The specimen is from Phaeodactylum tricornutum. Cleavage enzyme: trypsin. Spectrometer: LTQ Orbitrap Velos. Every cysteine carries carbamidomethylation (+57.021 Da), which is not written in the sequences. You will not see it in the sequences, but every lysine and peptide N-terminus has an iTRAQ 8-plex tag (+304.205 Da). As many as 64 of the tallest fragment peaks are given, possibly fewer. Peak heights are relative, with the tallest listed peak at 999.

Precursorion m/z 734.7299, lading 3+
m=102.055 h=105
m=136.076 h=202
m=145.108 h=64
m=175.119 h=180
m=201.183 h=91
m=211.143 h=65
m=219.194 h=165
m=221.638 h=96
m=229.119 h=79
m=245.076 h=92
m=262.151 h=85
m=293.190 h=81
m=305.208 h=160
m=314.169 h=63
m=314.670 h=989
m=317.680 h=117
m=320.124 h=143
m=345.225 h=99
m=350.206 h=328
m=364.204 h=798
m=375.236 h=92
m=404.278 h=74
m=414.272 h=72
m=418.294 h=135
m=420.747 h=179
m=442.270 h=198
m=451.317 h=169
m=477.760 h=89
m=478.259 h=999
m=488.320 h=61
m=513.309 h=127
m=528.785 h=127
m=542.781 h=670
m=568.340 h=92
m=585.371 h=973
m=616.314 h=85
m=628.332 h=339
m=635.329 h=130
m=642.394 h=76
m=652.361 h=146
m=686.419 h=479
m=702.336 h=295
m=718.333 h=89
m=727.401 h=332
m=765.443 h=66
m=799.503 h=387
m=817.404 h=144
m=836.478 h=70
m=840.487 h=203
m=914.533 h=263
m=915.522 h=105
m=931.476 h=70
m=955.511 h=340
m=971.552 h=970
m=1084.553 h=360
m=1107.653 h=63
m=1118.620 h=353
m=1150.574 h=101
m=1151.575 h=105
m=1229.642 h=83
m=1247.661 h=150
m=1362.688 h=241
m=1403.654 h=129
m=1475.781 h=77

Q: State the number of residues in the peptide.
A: It has 17 residues.

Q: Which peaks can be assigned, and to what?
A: {"y_1 +R": 175.12, "y_2 +S": 262.15, "y_3 +L": 375.24, "y_4 +L": 488.32, "y_5 +P": 585.37, "y_5++": 293.19, "y_6 +T": 686.42, "y_7 +L": 799.50, "y_8 +D": 914.53, "y_9 +G": 971.55, "y_10 +F": 1118.62, "y_11 +E": 1247.66, "y_12 +D": 1362.69, "y_13 +L": 1475.78, "b_1 +H": 442.27, "b_1++": 221.64, "b_2 +A": 513.31, "b_3 +D": 628.33, "b_3++": 314.67, "b_4 +V": 727.40, "b_4++": 364.20, "b_5 +L": 840.49, "b_5++": 420.75, "b_6 +D": 955.51, "b_6++": 478.26, "b_7 +E": 1084.55, "b_7++": 542.78, "b_8++ +F": 616.31, "b_10 +GD": 1403.65, "b_10++": 702.34, "y_5-NH3": 568.34, "y_9-NH3++": 477.76, "y_11-H2O": 1229.64, "a_1": 414.27, "internal PL": 211.14, "internal LD": 229.12, "internal DE": 245.08, "internal FGD": 320.12, "E immonium": 102.06}

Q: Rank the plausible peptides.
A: HADVLDEFGDLTPLLSR (confidence 0.99)

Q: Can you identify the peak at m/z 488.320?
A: At m/z 488.320 the ion is y_4, which denotes the last 4 residues (LLSR), charge 1+.

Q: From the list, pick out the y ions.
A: y1, y2, y3, y4, y5, y6, y7, y8, y9, y10, y11, y12 and y13.